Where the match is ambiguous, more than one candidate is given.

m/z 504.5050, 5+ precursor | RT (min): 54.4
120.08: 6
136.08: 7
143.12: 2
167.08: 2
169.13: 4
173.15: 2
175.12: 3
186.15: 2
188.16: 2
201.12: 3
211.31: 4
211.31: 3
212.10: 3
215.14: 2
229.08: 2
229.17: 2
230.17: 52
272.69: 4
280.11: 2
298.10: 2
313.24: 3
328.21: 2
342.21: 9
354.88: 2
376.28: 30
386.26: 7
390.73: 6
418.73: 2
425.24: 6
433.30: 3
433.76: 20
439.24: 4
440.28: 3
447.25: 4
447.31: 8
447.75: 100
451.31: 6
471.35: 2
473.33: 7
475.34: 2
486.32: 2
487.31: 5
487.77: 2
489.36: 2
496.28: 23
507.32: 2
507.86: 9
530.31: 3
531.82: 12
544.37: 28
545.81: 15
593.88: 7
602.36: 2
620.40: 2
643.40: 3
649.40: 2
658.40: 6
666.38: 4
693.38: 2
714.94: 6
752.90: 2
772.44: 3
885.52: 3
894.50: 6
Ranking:
1) [+229.1629]-ARPEPNPVIEGDLK[+229.1629]PAK[+229.1629], 99%
Modifications: a TMT 6/10/11-plex tag on the N-terminus, a TMT 6/10/11-plex tag on K14 and a TMT 6/10/11-plex tag on K17 | Chemical formula: C105[13C]12H195N26[15N]3O31 | Calculated mass: 2517.4887 Da | Precursor error: -0.0 ppm | Explained intensity: 71% | Protein match: NADH dehydrogenase [ubiquinone] 1 alpha subcomplex subunit 8 (Ndufa8, Q9DCJ5) | Order not fixed by the main ion series: A1-E4, G11-D12
Ions assigned:
- PN internal, 212.10
- whole tag, 230.17
- y3²⁺, 272.69
- b4²⁺, 342.21
- y1, 376.28
- b5²⁺, 390.73
- b6-NH3²⁺, 439.24
- b2-NH3, 440.28
- y2, 447.31
- b6²⁺, 447.75
- y4²⁺, 451.31
- LK[+229.1629] internal, 471.35
- b7-NH3²⁺, 487.77
- b7²⁺, 496.28
- y5²⁺, 507.86
- y3, 544.37
- b8²⁺, 545.81
- y7²⁺, 593.88
- b9²⁺, 602.36
- GDLK[+229.1629] internal, 643.40
- y8-H2O²⁺, 649.40
- y8²⁺, 658.40
- b4-NH3, 666.38
- y9²⁺, 714.94
- b12²⁺, 752.90
- b6, 894.50

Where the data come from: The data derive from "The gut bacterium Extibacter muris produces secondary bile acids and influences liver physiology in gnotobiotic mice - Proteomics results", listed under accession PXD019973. The sample under study is from Mus musculus. Recorded for this sample: material: liver. Digestion: trypsin. MS used: Q Exactive HF.